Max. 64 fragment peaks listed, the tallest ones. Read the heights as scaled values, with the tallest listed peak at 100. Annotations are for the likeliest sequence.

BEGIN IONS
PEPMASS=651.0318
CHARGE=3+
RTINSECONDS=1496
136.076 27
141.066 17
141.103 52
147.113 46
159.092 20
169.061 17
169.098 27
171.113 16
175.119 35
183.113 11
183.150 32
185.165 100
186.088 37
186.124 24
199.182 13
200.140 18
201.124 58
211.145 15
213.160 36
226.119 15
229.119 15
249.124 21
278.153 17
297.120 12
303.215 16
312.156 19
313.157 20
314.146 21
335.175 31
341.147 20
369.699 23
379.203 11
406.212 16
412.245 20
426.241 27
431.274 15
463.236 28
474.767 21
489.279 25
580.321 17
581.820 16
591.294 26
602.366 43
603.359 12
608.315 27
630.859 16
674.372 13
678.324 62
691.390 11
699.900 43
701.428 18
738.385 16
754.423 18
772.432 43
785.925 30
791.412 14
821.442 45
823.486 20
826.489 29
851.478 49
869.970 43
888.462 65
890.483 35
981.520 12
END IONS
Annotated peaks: 147.113 y1 | 185.165 a2 | 186.088 internal GAG | 213.160 b2 | 226.119 internal PAG | 278.153 y2 | 335.175 y3 | 341.147 internal PAGD | 406.212 y4 | 463.236 y5 | 591.294 y7 | 678.324 y8 | 691.390 y14-NH3^2 | 699.900 y14^2 | 785.925 y16^2 | 791.412 y9 | 821.442 y17^2 | 869.970 y18^2 | 888.462 y10
Best match: VLPAGDQRLLPLSGAGAGMK
Confidence: almost certain
Intensity explained: 40%
Bonds covered: 13 of 19
Precursor neutral mass: 1950.074 Da
Order not fixed by the main ion series: V1-L2, G5-D6, Q7-L10, G14-A15

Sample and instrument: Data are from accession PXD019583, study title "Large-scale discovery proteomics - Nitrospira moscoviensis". The sample was obtained from Nitrospira moscoviensis. Recorded for this sample: strain: M-1; genome: NZ_CP011801.1; material: cells; medium: NOB mineral salts medium with nitrite; setting: membrane bioreactor, steady state; extract: membrane protein fraction (DDM solubilised). The peptides result from digestion with trypsin. Acquisition instrument: Q Exactive.